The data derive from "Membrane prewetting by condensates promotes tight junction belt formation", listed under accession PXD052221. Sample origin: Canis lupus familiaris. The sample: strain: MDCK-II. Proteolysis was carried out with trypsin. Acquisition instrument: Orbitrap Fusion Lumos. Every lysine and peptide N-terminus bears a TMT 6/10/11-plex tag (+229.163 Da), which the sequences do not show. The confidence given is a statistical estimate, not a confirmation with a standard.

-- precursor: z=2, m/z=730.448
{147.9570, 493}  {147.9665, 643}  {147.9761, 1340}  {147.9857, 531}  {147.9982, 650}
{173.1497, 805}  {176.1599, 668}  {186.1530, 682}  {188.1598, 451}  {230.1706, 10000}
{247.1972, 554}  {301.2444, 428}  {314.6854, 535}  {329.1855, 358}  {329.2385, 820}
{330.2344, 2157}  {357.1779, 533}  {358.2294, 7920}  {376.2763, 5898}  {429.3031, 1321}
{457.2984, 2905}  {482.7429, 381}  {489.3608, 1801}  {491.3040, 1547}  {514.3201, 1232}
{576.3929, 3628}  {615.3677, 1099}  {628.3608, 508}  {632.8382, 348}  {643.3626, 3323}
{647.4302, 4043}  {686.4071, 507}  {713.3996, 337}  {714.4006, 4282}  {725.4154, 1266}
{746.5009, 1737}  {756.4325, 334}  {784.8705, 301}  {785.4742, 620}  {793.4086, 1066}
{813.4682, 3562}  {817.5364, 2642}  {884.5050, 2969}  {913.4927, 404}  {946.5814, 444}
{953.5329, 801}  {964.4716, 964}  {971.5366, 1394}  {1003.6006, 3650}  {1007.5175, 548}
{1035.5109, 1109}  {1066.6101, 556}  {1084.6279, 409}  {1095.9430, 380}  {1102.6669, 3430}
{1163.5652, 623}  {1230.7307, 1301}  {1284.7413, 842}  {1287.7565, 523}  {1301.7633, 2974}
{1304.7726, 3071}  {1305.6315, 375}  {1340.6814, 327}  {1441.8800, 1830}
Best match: QVGEAVASLK - very high
Bond coverage: 9 of 9
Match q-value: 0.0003
From protein: KIAA1217 (KIAA1217, A0A8P0S9T5)
Location: 807-816
Organism: Canis lupus
Labelled peaks:
| m/z | ion |
|---|---|
| 230.17 | tag ion |
| 329.19 | internal AVAS |
| 330.23 | a1 |
| 357.18 | internal VGEA |
| 358.23 | b1 |
| 376.28 | y1 |
| 429.30 | a2 |
| 457.30 | b2 |
| 489.36 | y2 |
| 514.32 | b3 |
| 576.39 | y3 |
| 615.37 | a4 |
| 643.36 | b4 |
| 647.43 | y4 |
| 686.41 | a5 |
| 714.40 | b5 |
| 746.50 | y5 |
| 785.47 | a6 |
| 813.47 | b6 |
| 817.54 | y6 |
| 884.51 | b7 |
| 946.58 | y7 |
| 953.53 | b8-H2O |
| 971.54 | b8 |
| 1003.60 | y8 |
| 1066.61 | b9-H2O |
| 1084.63 | b9 |
| 1102.67 | y9 |